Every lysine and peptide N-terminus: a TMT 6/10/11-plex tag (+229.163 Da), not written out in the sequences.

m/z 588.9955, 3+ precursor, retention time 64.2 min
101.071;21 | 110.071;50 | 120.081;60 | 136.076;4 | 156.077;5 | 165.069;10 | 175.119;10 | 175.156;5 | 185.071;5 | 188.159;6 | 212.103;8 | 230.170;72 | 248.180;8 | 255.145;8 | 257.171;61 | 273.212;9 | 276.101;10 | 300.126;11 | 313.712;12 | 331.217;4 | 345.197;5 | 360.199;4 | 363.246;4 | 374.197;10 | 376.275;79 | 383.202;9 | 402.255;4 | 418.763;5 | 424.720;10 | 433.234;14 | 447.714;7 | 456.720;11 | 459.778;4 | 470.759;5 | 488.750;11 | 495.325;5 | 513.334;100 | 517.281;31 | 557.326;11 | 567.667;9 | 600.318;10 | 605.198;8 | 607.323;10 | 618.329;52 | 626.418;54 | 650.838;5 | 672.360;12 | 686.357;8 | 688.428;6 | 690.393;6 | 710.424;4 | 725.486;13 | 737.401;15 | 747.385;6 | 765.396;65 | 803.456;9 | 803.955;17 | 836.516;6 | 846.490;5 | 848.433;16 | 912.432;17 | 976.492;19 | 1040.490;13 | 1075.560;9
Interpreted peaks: 376.275: y_1 +K, 513.334: y_2 +H, 257.171: y_2^2+, 626.418: y_3 +I, 313.712: y_3^2+, 725.486: y_4 +V, 363.246: y_4^2+, 331.217: b_1 +T, 402.255: b_2 +A, 517.281: b_3 +D, 618.329: b_4 +T, 765.396: b_5 +F, 912.432: b_6 +M(ox), 1040.490: b_7 +Q, 495.325: y_2-18, 836.516: y_5-17, 418.763: y_5-17^2+, 600.318: b_4-18, 747.385: b_5-18, 848.433: b_6-64, 976.492: b_7-64, 1075.560: b_8-64, 737.401: a_5, 276.101: internal M(ox)Q, 101.071: imm. Q, 110.071: imm. H, 120.081: imm. F, 230.170: cleaved tag
Best hit: TADTFM(ox)QVIHK - confident, 99%
Formula: C73[13C]8H131N17[15N]2O22S | Theoretical neutral mass: 1763.9646 Da | Precursor error: +0.0 ppm | Intensity explained: 74% | Backbone bonds with an ion: 10 of 10 | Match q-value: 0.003 | Protein match: Clathrin heavy chain (PF3D7_1219100, Q8I5L6) | Organism: Plasmodium falciparum | Cleavage: one end was not made by the enzyme | Order not shown by the fragments: none

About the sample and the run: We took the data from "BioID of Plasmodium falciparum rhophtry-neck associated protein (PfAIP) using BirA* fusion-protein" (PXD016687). Source organism: Plasmodium falciparum. Sample conditions: material: schizont-infected erythrocytes; genotype: PfAIP-2xFKBP-GFP with mCherry-FRB-BirA* ligase; extract: streptavidin enrichment of biotinylated proteins; method: TMT labelling, nanoLC-MS/MS Q Exactive Plus, positive DDA; mixed samples: rapalog-treated and untreated. Digestion was done with trypsin.